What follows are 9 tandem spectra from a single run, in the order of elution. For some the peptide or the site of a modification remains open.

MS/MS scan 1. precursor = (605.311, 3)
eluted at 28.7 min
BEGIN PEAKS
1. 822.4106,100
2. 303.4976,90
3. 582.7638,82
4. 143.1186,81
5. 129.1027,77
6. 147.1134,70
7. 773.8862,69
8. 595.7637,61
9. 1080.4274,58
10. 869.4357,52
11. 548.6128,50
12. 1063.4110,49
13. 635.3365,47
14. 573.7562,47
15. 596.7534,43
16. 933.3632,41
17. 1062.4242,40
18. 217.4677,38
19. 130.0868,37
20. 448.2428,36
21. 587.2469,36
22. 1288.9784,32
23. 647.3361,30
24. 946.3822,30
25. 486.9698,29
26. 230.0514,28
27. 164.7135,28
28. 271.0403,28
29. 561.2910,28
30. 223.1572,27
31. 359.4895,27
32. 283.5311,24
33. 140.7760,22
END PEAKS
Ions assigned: -
Leading candidate: unknown

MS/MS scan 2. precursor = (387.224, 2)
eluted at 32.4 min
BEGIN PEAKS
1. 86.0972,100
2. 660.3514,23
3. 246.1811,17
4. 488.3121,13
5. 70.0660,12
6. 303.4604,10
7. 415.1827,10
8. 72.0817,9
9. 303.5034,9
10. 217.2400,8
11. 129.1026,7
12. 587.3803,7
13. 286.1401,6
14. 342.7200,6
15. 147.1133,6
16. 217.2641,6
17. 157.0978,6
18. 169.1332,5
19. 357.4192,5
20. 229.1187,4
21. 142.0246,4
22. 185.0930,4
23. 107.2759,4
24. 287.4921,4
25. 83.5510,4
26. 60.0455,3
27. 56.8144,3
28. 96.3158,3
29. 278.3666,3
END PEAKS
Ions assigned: 147.1133 y1; 246.1811 y2; 488.3121 y4; 660.3514 y6; 286.1401 b3; 129.1026 y1-H2O; 229.1187 int DI; 415.1827 int GDIE; 72.0817 V immonium; 86.0972 L/I immonium
Leading candidate: IGDIEVK
Conf.: 0.60

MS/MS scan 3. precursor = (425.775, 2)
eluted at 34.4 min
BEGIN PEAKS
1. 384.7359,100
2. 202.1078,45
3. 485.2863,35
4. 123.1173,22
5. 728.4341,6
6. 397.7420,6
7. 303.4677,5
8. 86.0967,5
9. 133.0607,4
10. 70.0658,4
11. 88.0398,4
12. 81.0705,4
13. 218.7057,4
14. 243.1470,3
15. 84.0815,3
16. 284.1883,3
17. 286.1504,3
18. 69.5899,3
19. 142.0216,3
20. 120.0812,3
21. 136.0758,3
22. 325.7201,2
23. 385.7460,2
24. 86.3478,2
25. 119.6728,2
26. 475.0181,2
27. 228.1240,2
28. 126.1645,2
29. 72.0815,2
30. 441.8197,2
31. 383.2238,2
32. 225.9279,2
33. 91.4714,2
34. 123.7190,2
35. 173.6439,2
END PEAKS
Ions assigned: -
Leading candidate: unknown

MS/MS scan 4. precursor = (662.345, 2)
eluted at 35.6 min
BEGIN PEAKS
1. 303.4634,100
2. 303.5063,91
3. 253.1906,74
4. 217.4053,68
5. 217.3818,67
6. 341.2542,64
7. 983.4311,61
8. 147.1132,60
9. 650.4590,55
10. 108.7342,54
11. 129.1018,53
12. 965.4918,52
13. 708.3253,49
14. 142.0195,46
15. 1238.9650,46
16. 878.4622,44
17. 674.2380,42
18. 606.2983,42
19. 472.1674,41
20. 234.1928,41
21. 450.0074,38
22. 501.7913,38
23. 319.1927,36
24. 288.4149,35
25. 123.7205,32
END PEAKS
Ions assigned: -
Leading candidate: unassigned

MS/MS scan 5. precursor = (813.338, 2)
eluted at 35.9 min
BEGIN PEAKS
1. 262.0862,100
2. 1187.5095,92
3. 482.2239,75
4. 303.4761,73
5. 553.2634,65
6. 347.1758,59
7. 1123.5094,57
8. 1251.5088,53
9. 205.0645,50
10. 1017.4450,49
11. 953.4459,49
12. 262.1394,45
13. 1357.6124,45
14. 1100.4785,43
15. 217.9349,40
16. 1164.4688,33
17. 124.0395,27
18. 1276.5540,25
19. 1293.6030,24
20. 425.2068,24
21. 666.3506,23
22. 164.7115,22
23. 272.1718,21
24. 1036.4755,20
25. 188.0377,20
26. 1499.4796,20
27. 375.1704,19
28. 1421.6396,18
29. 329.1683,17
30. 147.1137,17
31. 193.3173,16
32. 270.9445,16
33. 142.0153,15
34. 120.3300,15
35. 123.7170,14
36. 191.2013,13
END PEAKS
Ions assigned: -
Leading candidate: unknown

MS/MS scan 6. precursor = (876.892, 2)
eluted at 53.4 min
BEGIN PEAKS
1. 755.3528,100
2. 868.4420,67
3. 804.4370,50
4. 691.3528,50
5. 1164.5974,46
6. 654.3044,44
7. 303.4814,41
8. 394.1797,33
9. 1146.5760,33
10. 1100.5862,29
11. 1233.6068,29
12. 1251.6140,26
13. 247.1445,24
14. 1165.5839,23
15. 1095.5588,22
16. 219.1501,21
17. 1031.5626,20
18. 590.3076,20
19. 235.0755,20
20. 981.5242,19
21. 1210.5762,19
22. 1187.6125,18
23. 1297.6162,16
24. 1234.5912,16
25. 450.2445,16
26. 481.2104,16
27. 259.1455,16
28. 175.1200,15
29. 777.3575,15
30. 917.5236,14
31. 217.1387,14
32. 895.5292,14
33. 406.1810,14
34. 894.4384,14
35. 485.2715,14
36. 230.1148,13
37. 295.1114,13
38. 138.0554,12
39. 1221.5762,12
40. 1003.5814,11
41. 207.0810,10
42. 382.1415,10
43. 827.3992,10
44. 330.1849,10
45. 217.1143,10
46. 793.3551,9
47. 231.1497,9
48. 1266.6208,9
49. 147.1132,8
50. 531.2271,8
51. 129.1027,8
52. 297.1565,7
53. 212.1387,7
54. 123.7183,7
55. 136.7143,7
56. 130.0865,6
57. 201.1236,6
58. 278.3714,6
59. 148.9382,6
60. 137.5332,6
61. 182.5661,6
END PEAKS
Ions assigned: -
Leading candidate: unidentified

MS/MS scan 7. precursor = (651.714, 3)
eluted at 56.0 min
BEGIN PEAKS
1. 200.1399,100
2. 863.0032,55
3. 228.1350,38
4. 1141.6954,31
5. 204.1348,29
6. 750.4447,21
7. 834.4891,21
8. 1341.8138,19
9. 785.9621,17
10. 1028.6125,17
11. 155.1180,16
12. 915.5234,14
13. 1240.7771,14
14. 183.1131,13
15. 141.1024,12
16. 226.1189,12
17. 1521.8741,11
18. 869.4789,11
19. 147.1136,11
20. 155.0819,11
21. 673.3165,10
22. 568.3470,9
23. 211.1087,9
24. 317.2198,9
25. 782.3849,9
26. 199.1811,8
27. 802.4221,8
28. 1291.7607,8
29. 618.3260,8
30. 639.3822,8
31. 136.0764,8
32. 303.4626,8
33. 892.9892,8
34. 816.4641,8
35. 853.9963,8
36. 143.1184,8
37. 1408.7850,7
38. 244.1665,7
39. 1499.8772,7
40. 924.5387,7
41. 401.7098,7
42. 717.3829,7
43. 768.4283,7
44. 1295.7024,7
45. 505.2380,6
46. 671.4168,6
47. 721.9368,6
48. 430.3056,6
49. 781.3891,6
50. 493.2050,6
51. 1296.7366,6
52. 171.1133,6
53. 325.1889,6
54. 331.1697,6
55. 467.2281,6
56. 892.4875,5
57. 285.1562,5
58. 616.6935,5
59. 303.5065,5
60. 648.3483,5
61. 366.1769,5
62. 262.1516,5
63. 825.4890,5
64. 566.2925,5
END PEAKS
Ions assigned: -
Leading candidate: no peptide assigned

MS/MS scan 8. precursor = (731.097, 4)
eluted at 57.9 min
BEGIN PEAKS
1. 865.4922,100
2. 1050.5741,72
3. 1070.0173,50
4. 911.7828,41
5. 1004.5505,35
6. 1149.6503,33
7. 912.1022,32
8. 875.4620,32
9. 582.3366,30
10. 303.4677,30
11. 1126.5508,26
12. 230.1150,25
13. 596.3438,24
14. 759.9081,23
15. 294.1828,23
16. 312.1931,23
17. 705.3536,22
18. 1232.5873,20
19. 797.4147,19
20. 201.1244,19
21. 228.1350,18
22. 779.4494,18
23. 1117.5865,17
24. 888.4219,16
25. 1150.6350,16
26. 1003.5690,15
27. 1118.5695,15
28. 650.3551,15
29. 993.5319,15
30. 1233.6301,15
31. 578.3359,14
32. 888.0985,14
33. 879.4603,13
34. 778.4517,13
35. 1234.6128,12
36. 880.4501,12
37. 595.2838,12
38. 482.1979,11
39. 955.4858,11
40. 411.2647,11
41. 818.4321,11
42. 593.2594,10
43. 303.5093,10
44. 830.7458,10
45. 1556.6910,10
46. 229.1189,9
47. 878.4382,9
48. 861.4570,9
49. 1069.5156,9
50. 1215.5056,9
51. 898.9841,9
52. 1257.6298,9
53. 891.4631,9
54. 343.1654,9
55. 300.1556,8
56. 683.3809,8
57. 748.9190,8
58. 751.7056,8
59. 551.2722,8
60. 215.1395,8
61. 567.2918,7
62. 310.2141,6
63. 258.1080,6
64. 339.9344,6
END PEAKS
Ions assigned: -
Leading candidate: no confident match

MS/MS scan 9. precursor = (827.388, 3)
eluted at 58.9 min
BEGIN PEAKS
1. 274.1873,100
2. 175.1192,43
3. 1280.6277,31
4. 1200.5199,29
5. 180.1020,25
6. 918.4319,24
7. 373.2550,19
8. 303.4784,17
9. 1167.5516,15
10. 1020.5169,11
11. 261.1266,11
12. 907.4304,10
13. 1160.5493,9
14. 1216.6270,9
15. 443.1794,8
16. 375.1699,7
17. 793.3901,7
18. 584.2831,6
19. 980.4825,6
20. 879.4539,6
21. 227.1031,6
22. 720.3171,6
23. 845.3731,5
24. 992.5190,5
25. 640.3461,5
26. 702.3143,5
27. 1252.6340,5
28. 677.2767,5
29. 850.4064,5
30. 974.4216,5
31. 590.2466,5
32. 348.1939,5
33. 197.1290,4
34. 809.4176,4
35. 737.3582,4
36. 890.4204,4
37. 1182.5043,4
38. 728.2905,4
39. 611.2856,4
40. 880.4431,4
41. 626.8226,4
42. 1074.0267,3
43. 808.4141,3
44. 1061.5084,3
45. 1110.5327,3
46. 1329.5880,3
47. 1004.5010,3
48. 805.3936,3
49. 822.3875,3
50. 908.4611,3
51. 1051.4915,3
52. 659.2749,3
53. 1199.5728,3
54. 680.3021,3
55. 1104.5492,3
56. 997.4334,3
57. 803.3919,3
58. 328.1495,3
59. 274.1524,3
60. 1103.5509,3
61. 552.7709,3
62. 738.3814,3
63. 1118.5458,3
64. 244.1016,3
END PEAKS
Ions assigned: -
Leading candidate: not identified

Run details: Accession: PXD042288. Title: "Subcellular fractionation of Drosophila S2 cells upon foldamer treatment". Taxon: Drosophila melanogaster. Conditions of this sample: material: cultured cells; medium: Schneider's Drosophila medium; time: 48 h. Protease for the digest: trypsin. The measurements used Q Exactive HF as the mass spectrometer and HCD for fragmentation.